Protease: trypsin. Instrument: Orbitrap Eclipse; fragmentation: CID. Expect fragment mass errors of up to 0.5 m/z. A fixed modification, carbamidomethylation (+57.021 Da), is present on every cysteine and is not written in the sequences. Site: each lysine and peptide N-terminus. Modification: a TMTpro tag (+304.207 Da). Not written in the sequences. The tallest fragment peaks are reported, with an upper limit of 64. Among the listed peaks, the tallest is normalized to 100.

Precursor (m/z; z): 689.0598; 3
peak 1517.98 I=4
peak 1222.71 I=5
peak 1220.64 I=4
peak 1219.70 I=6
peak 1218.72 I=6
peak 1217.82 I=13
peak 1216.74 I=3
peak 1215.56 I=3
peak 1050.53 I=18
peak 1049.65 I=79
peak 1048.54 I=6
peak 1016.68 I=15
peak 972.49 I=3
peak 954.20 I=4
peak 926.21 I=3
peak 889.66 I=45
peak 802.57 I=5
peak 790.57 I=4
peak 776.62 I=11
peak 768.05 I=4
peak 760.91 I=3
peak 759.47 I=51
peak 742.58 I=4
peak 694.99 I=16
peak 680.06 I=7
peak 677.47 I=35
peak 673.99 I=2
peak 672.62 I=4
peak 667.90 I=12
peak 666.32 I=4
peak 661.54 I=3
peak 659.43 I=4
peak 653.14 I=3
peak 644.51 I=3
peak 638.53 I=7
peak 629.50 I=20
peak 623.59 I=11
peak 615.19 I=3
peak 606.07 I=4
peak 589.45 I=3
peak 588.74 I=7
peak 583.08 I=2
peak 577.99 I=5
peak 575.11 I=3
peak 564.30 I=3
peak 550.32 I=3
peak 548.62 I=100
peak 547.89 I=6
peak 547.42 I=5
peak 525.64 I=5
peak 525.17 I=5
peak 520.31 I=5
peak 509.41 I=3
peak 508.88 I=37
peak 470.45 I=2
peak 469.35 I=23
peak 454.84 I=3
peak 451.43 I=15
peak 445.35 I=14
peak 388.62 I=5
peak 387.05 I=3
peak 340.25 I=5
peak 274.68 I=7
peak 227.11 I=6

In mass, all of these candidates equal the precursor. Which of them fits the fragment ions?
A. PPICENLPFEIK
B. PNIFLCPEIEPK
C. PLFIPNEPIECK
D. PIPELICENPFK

B, peptide PNIFLCPEIEPK. How many b and y ions does each candidate match? 6 for A, 13 for B, 1 for C and 4 for D.

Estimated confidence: secure
Ions assigned:
451.43 → y1
548.62 → y2
677.47 → y3
790.57 → y4
1016.68 → y6
508.88 → y6++
629.50 → b3
776.62 → b4
889.66 → b5
445.35 → b5++
1049.65 → b6
638.53 → b8++
694.99 → b9++
1517.98 → b10
759.47 → b10++
659.43 → y3-H2O
1050.53 → b6 isotope